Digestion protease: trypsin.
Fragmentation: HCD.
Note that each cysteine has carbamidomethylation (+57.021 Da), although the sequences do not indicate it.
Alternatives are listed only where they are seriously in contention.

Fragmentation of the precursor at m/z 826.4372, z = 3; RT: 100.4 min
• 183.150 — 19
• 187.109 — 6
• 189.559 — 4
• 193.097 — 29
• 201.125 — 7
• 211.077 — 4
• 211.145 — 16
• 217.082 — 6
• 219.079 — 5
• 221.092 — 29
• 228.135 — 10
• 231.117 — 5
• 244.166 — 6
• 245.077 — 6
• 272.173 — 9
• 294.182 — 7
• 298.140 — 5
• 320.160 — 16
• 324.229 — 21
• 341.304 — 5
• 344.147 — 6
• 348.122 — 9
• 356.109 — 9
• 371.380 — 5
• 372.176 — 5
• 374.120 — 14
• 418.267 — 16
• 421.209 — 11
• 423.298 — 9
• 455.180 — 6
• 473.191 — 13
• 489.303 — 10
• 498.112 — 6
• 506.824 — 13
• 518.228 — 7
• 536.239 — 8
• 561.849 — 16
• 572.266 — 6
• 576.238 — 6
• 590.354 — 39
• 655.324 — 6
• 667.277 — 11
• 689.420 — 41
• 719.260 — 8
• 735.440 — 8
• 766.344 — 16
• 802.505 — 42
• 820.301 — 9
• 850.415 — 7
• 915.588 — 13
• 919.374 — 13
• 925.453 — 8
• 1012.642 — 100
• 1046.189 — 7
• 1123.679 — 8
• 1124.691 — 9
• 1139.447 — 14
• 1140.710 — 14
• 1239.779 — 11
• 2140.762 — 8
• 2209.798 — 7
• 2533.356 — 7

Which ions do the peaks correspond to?
y_4 418.267 | y_5 489.303 | y_6 590.354 | y_7 689.420 | y_8 802.505 | y_9 915.588 | y_10 1012.642 | y_10++ 506.824 | y_11 1140.710 | y_12 1239.779 | b_2 221.092 | b_3 320.160 | b_4 421.209 | b_5 536.239 | b_6 667.277 | b_7 766.344 | b_10 1139.447 | y_4-NH3++ 201.125 | y_11-NH3 1123.679 | y_11-H2O++ 561.849 | b_5-H2O 518.228 | a_2 193.097 | int. PL-CO 183.150 | int. PL 211.145 | int. TD 217.082 | int. VQ 228.135 | int. MV 231.117 | int. ED 245.077 | int. PLL 324.229 | int. EDV 344.147 | int. TDM 348.122 | int. EED-H2O 356.109 | int. EED 374.120 | int. PLLV 423.298 | int. VEED 473.191 | y_11-NH3 M+1 1124.691

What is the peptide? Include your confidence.
GYVTDMVEEDVVQPLLVTASAIK (almost certain, 99%)

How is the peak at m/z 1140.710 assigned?
m/z 1140.710 is labelled y_11, which refers to the last 11 residues (QPLLVTASAIK), charge 1+.

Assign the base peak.
The peak at m/z 1012.642 is y_10: the last 10 residues (PLLVTASAIK), charge 1+.

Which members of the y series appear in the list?
y4, y5, y6, y7, y8, y9, y10, y11 and y12.